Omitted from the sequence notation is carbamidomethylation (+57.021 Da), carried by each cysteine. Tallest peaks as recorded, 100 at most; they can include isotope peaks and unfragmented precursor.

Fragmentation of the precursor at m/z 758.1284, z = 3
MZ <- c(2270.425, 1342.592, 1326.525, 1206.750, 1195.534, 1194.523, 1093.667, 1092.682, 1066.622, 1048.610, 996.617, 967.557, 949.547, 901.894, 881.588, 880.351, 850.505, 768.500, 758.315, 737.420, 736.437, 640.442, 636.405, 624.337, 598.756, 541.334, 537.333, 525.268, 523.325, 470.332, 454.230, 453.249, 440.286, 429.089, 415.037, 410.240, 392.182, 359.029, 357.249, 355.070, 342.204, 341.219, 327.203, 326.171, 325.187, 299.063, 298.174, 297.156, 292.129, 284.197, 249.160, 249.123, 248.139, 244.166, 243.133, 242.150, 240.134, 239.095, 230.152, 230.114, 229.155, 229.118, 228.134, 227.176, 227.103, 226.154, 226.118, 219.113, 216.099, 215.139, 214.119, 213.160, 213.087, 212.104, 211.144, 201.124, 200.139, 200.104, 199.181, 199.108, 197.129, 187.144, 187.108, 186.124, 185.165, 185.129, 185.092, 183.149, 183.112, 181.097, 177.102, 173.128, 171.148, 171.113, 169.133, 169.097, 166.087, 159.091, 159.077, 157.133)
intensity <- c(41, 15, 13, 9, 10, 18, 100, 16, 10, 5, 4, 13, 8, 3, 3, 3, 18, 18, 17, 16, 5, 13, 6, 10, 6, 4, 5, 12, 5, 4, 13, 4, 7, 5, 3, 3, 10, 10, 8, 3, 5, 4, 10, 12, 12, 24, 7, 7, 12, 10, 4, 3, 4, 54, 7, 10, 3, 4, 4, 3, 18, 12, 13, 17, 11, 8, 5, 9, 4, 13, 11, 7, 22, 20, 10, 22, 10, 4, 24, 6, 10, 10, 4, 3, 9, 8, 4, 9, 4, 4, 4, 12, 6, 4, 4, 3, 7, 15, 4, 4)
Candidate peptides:
#1 LLGGVTIAQGGVLPN(deam)IQAVLLPK: 0.99
Chemical formula: C105H182N26O29 | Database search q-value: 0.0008 | Neutral mass: 2271.363 Da | Residues whose order the peaks leave open: I7-G11, A18-V19, P22-K23
What each peak is: 1093.667 [y10+], 244.166 [y2+], 199.181 [a2+], 768.500 [y7+], 227.176 [b2+], 967.557 [b11+], 228.134 [int. LGG], 640.442 [y6+], 454.230 [int. PN(deam)IQ], 525.268 [int. PN(deam)IQA], 326.171 [int. LPN(deam)], 214.119 [int. GGV], 327.203 [int. LGGV], 284.197 [b3+], 1066.622 [b12+], 624.337 [int. PN(deam)IQAV], 1206.750 [y11+], 357.249 [y3+], 949.547 [b11-H2O+], 226.154 [y2-H2O+], 440.286 [b5+], 636.405 [b7-H2O+], 1048.610 [b12-H2O+], 523.325 [b6-H2O+], 341.219 [b4+], 996.617 [y9+], 470.332 [y4+], 541.334 [b6+], 881.588 [y8+]

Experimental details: The sample under study is from Mus musculus. Sample details: strain: NOD; material: pancreatic islets. Proteins were digested with trypsin. Instrument used: timsTOF. Where isotope peaks gave a fragment's charge, it was converted to its singly charged m/z.